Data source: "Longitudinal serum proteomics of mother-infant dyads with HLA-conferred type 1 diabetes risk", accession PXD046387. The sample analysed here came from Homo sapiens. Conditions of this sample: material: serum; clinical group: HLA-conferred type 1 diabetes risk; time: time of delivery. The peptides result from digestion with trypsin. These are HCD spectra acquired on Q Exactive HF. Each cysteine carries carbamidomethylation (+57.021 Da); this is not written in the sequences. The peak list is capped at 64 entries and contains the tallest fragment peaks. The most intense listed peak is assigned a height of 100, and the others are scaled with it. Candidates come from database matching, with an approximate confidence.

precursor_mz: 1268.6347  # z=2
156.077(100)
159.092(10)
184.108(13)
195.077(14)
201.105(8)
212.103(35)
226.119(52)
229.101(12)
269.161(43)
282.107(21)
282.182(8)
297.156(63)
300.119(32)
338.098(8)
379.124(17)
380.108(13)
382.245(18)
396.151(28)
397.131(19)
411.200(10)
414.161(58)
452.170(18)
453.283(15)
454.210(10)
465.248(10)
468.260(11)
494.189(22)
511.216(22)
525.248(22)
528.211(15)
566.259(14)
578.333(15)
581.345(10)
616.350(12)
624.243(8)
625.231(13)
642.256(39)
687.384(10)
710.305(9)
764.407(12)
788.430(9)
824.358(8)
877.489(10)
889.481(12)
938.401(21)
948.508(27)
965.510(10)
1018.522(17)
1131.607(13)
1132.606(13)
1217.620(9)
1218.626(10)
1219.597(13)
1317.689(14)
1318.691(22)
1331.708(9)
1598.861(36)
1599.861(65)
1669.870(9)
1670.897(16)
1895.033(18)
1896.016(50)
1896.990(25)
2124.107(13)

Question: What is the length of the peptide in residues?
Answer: Peptide length = 23 residues.

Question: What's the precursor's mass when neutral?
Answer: Taking the proton mass 1.00728 off the m/z and then multiplying by 2 gives 2535.255 Da.

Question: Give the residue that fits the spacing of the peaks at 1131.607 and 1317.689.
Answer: Between the peaks lies a gap of 186.082, matching tryptophan (W), for which the residue mass is 186.079.

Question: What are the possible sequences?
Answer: NPSDPMPQAPALWIETTAYALLH
P(correct): 99%

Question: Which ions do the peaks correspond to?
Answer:
- y1, 156.077
- imm(W), 159.092
- a2, 184.108
- b2-NH3, 195.077
- internal-PM-CO, 201.105
- b2, 212.103
- internal-PQ, 226.119
- internal-PM, 229.101
- y2, 269.161
- b3-NH3, 282.107
- internal-PAL, 282.182
- internal-PQA, 297.156
- internal-PSD, 300.119
- y3, 382.245
- b4-H2O, 396.151
- b4-NH3, 397.131
- b4, 414.161
- y4, 453.283
- internal-PMPQ, 454.210
- internal-PQAPA, 465.248
- internal-PALW, 468.260
- b5-NH3, 494.189
- b5, 511.216
- internal-PMPQA, 525.248
- internal-PSDPM, 528.211
- internal-PQAPAL, 578.333
- internal-PALWI, 581.345
- y5, 616.350
- b6-H2O, 624.243
- b6-NH3, 625.231
- b6, 642.256
- y6, 687.384
- y7, 788.430
- y8, 889.481
- b9, 938.401
- y9, 1018.522
- y10, 1131.607
- y10 13C, 1132.606
- y11, 1317.689
- y11 13C, 1318.691
- y14, 1598.861
- y14 13C, 1599.861
- y17, 1895.033

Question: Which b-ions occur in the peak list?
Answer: b2, b4, b5, b6 and b9.

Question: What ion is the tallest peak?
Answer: m/z 156.077 is due to y1, that is, the last residue (H), charge 1+.

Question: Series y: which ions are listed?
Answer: y1, y2, y3, y4, y5, y6, y7, y8, y9, y10, y11, y14 and y17.

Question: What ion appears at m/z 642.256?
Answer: The m/z 642.256 peak is b6, meaning the first 6 residues (NPSDPM), charge 1+.